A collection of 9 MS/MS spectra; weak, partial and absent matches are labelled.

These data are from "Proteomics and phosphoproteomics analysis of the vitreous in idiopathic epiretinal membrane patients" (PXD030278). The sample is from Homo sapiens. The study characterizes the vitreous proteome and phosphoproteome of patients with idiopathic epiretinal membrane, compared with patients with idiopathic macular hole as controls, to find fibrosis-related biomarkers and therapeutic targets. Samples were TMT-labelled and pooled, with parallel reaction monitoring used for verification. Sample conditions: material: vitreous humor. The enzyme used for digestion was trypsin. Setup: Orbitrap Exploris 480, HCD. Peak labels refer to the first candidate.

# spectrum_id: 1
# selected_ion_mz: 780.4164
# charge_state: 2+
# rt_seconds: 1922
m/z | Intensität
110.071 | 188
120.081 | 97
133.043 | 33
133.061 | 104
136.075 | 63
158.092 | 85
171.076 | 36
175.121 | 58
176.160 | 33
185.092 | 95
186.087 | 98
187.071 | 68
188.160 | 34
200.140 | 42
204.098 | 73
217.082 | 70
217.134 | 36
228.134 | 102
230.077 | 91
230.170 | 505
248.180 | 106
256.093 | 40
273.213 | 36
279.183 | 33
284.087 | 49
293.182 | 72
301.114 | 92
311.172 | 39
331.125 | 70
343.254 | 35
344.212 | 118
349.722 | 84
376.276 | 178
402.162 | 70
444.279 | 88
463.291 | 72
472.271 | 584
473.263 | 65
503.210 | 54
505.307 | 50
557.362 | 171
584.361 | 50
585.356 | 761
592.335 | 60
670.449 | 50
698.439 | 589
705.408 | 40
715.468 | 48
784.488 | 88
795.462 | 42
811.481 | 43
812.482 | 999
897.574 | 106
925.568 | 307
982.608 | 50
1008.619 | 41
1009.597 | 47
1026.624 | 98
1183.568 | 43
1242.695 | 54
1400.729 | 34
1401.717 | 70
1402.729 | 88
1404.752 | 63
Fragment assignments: 133.061 [y1 +N], 204.098 [y2 +A], 344.212 [b1 +[+229.1629]-N], 472.271 [b2 +Q], 585.356 [b3 +I], 698.439 [b4 +L], 812.482 [b5 +N], 925.568 [b6 +L], 1026.624 [b7 +T], 1242.695 [b9 +TD], 186.087 [y2-H2O], 187.071 [y2-NH3], 301.114 [y3-NH3], 795.462 [b5-NH3], 1009.597 [b7-NH3], 444.279 [a2], 557.362 [a3], 670.449 [a4], 784.488 [a5], 897.574 [a6], 200.140 [int(LN-CO)], 217.082 [int(TD)], 228.134 [int(LN)], 230.077 [int(DN)], 331.125 [int(TDN)], 402.162 [int(TDNA)], 230.170 [tag ion]
Likeliest peptide: [+229.1629]-NQILNLTTDNAN, probability 0.99
Elemental formula: C62[13C]4H111N18[15N]O24
Monoisotopic mass: 1558.8154 Da
Mass error: +1.8 ppm
Protein: Keratin, type I cytoskeletal 10 (KRT10, P13645)
Residues: 208-219
Taxon: Homo sapiens
Cleavage: one end was not made by the enzyme

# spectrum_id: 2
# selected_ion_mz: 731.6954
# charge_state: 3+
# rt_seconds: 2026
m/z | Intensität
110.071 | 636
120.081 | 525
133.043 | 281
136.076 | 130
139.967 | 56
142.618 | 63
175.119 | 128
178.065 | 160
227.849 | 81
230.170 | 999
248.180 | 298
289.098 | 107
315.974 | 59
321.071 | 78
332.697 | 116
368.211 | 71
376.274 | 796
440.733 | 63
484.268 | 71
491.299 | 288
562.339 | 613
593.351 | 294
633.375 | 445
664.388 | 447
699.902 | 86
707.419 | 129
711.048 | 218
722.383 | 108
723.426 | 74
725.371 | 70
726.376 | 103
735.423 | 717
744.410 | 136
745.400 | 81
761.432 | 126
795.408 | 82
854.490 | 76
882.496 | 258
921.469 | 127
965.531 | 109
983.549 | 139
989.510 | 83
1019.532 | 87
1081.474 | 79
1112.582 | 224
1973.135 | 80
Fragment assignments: 376.274 [y1 +K[+229.1629]], 491.299 [y2 +D], 562.339 [y3 +A], 633.375 [y4 +A], 761.432 [y5 +Q], 921.469 [y6 +C[+57.0215]], 593.351 [b2 +[+229.1629]-YK[+72.0211]], 664.388 [b3 +A], 332.697 [b3^2], 735.423 [b4 +A], 368.211 [b4^2], 882.496 [b5 +F], 983.549 [b6 +T], 1112.582 [b7 +E], 744.410 [y5-NH3], 965.531 [b6-H2O], 289.098 [int(C[+57.0215]Q)], 321.071 [int(C[+57.0215]C[+57.0215])], 120.081 [immonium F], 133.043 [immonium C(cam)], 136.076 [immonium Y], 230.170 [tag ion]
Likeliest peptide: [+229.1629]-YK[+72.0211]AAFTEC[+57.0215]C[+57.0215]QAADK[+229.1629], probability 0.75

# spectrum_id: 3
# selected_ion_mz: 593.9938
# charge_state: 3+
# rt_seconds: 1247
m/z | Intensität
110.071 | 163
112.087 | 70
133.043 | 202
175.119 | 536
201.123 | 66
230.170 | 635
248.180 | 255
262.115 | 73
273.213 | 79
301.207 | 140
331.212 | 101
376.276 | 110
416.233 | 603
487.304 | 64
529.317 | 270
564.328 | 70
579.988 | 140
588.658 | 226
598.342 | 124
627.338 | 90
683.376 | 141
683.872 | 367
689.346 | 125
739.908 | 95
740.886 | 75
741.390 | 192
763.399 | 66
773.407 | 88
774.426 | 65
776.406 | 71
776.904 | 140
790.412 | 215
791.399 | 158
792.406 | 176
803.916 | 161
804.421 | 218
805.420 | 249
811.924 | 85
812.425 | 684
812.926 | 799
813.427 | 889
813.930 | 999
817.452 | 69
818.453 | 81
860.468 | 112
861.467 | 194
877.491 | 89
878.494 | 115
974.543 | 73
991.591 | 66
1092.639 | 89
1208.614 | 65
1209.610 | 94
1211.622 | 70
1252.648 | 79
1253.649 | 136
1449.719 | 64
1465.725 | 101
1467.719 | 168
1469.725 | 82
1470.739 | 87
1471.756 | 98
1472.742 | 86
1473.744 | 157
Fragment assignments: 175.119 [y1 +R], 331.212 [y3^2 +K[+229.1629]E], 877.491 [y5 +SE], 301.207 [b1 +[+229.1629]-A], 416.233 [b2 +D], 529.317 [b3 +I], 689.346 [b4 +C[+57.0215]], 860.468 [y5-NH3], 273.213 [a1], 112.087 [immonium R-NH3], 133.043 [immonium C(cam)], 230.170 [tag ion]
Likeliest peptide: [+229.1629]-ADIC[+57.0215]TLSEK[+229.1629]ER, probability 0.99
Elemental formula: C69[13C]8H132N18[15N]2O25S
Monoisotopic mass: 1778.9602 Da
Mass error: -0.4 ppm
Protein: Albumin (ALB, P02768)
Residues: 535-545
Taxon: Homo sapiens
Cleavage: one end was not made by the enzyme

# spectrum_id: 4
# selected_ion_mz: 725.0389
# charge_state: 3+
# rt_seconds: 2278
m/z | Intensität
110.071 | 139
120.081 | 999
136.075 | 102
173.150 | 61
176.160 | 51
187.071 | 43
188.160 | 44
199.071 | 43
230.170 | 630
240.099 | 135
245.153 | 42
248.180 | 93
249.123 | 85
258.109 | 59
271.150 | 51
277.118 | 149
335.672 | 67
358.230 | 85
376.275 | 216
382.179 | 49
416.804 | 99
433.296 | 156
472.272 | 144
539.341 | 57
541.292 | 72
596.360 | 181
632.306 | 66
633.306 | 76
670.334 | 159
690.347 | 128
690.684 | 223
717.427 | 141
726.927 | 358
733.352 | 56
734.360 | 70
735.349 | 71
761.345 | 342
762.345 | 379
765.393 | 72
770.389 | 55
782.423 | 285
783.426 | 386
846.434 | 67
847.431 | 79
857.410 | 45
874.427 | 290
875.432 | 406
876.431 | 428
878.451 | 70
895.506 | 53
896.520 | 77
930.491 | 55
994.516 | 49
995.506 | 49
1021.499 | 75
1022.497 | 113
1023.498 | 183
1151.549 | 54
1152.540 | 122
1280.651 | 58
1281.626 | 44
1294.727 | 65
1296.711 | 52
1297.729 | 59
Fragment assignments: 376.275 [y1 +K[+229.1629]], 539.341 [y2 +Y], 782.423 [y4 +GE[+57.0215]], 895.506 [y5 +L], 358.230 [b1 +[+229.1629]-Q], 472.272 [b2 +N], 632.306 [b3 +C[+57.0215]], 761.345 [b4 +E], 874.427 [b5 +L], 1021.499 [b6 +F], 765.393 [y4-NH3], 857.410 [b5-NH3], 733.352 [a4], 846.434 [a5], 120.081 [immonium F], 136.075 [immonium Y], 230.170 [tag ion]
Likeliest peptide: [+229.1629]-QNC[+57.0215]ELFEQLGE[+57.0215]YK[+229.1629], probability 0.65

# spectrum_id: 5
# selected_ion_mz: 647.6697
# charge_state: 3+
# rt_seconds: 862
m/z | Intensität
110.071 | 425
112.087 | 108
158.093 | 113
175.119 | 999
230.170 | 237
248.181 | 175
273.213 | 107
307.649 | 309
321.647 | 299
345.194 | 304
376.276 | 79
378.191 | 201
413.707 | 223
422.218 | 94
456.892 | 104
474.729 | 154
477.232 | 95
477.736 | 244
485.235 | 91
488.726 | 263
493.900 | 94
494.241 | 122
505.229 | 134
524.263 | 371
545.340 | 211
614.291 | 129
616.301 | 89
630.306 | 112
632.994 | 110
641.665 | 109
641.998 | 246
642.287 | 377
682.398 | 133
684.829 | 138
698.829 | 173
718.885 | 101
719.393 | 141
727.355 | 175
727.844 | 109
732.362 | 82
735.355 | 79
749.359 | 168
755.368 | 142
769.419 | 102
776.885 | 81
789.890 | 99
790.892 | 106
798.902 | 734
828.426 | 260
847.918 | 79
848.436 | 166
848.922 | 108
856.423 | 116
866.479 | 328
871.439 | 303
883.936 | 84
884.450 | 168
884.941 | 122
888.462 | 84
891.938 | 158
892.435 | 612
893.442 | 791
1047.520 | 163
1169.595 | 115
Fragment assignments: nothing assigned
Likeliest peptide: unassigned

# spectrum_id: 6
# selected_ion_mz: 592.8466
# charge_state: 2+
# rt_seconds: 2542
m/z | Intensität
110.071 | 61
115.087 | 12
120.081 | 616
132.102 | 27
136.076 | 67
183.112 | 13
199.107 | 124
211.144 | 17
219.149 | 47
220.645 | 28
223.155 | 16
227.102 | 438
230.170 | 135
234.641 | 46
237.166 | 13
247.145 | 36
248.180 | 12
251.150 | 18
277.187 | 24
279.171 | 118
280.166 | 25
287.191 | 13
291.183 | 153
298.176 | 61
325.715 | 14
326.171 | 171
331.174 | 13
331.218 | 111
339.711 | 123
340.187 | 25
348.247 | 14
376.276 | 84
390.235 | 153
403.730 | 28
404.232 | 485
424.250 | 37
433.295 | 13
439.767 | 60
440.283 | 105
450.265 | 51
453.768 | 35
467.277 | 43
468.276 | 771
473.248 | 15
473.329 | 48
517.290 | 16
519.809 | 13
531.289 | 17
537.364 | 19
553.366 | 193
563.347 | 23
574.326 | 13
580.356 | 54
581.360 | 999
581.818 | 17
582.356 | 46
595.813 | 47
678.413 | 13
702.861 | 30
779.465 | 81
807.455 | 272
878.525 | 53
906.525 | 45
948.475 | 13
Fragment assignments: 132.102 [y1 +L], 279.171 [y2 +F], 331.218 [b1 +[+229.1629]-T], 468.276 [b2 +H], 581.360 [b3 +L], 678.413 [b4 +P], 339.711 [b4^2], 807.455 [b5 +E], 404.232 [b5^2], 906.525 [b6 +V], 453.768 [b6^2], 450.265 [b2-H2O], 563.347 [b3-H2O], 440.283 [a2], 553.366 [a3], 779.465 [a5], 878.525 [a6], 199.107 [int(PE-CO)], 211.144 [int(LP)], 219.149 [int(VF-CO)], 223.155 [int(HL-CO)], 227.102 [int(PE)], 247.145 [int(VF)], 251.150 [int(HL)], 326.171 [int(PEV)], 340.187 [int(LPE)], 110.071 [immonium H], 120.081 [immonium F], 230.170 [tag ion]
Likeliest peptide: [+229.1629]-THLPEVFL, probability 0.99
Elemental formula: C54[13C]4H90N11[15N]O14
Monoisotopic mass: 1183.6804 Da
Mass error: -1.5 ppm
Protein: Vitamin D-binding protein (GC, P02774)
Residues: 354-361
Taxon: Homo sapiens
Cleavage: one end was not made by the enzyme

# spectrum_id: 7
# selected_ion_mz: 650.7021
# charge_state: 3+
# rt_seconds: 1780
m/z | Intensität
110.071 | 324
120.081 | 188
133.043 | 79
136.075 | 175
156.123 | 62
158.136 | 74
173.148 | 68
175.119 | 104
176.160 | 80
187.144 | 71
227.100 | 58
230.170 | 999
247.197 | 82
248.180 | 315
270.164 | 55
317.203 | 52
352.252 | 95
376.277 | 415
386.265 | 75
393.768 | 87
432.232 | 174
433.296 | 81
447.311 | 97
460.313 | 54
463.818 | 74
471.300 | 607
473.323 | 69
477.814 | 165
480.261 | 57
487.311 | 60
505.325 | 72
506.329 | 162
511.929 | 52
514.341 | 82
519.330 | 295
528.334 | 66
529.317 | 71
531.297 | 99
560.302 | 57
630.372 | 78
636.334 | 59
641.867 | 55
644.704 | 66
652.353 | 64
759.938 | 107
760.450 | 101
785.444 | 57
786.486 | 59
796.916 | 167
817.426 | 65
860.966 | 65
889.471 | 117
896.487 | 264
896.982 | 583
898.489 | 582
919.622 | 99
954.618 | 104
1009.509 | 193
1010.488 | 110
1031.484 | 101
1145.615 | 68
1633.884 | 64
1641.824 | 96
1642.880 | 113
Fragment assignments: 376.277 [y1 +K[+229.1629]], 919.622 [y3 +WK[+229.1629]], 460.313 [y3^2], 759.938 [y8^2], 1633.884 [y9 +D], 317.203 [b1 +[+229.1629]-S], 432.232 [b2 +D], 531.297 [b3 +V], 630.372 [b4 +V], 1031.484 [b7 +YTD[+21.9819]], 652.353 [y6-NH3^2], 644.704 [prec-H2O^3], 136.075 [immonium Y], 230.170 [tag ion]
Likeliest peptide: [+229.1629]-SDVVYTDWK[+229.1629]K[+229.1629] and a sodium ion in place of a proton (+21.982 Da), position not fixed by the fragments, probability 0.90
Protein: Alpha-1-acid glycoprotein 1 (ORM1, P02763)
Residues: 171-180
Taxon: Homo sapiens

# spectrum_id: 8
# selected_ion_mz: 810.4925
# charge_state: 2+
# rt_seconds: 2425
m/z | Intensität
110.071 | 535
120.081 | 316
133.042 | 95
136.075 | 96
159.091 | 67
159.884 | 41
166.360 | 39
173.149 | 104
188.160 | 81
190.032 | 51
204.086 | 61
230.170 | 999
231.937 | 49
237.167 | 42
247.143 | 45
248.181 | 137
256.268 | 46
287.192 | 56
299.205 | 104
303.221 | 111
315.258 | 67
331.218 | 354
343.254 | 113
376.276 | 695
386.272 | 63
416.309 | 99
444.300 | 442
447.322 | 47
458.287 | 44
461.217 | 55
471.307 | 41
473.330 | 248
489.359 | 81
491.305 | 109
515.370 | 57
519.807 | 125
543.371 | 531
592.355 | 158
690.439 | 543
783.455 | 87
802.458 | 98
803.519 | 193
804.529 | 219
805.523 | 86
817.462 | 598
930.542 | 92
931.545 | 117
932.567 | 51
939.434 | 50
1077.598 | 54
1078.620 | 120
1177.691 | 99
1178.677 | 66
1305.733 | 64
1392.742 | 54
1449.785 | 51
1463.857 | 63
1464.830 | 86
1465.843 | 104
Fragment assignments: 376.276 [y1 +K[+229.1629]], 491.305 [y2 +D], 592.355 [y3 +T], 817.462 [y5 +PQ], 930.542 [y6 +L], 1077.598 [y7 +F], 331.218 [b1 +[+229.1629]-T], 444.300 [b2 +I], 543.371 [b3 +V], 690.439 [b4 +F], 803.519 [b5 +L], 303.221 [a1], 416.309 [a2], 515.370 [a3], 247.143 [int(VF)], 120.081 [immonium F], 230.170 [tag ion]
Likeliest peptide: [+229.1629]-TIVFLPQTDK[+229.1629], probability 0.99
Elemental formula: C70[13C]8H128N14[15N]2O20
Monoisotopic mass: 1618.9700 Da
Mass error: +0.3 ppm
Protein: Prostaglandin-H2 D-isomerase (PTGDS, P41222)
Residues: 176-185
Taxon: Homo sapiens
Cleavage: one end was not made by the enzyme

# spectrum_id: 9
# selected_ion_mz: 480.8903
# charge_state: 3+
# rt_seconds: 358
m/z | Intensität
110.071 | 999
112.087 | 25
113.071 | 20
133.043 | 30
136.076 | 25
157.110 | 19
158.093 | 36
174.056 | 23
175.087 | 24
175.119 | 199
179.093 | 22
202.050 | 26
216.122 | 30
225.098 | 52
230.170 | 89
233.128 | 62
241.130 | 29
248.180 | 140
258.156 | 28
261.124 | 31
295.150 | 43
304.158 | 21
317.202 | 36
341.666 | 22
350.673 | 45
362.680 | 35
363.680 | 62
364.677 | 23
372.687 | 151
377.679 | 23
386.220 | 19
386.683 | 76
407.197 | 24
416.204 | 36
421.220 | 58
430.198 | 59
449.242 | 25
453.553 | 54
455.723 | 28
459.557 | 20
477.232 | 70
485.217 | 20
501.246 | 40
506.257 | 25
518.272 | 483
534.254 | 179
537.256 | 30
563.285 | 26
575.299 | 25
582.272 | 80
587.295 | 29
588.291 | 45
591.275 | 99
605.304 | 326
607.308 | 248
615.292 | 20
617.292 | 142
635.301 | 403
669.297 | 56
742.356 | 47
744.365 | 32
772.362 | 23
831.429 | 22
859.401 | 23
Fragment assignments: 175.119 [y1 +R], 485.217 [y3 +YM[+15.9949]], 582.272 [y4 +P], 669.297 [y5 +S], 317.202 [b1 +[+229.1629]-S], 477.232 [b2 +C[+57.0215]], 534.254 [b3 +G], 635.301 [b4 +T], 772.362 [b5 +H], 386.683 [b5^2], 430.198 [b6^2 +S], 157.110 [y1-H2O], 158.093 [y1-NH3], 258.156 [y2-CH4SO], 421.220 [y3-CH4SO], 518.272 [y4-CH4SO], 605.304 [y5-CH4SO], 617.292 [b4-H2O], 377.679 [b5-H2O^2], 449.242 [a2], 506.257 [a3], 607.308 [a4], 744.365 [a5], 459.557 [prec-CH4SO^3], 225.098 [int(HS)], 233.128 [int(PY-CO)], 261.124 [int(PY)], 110.071 [immonium H], 112.087 [immonium R-NH3], 133.043 [immonium C(cam)], 136.076 [immonium Y], 230.170 [tag ion]
Likeliest peptide: [+229.1629]-SC[+57.0215]GTHSPYM[+15.9949]R, probability 0.98
Elemental formula: C56[13C]4H94N17[15N]O19S2
Monoisotopic mass: 1439.6489 Da
Mass error: +0.1 ppm
Protein: Autotaxin (ENPP2, Q13822)
Residues: 194-203
Taxon: Homo sapiens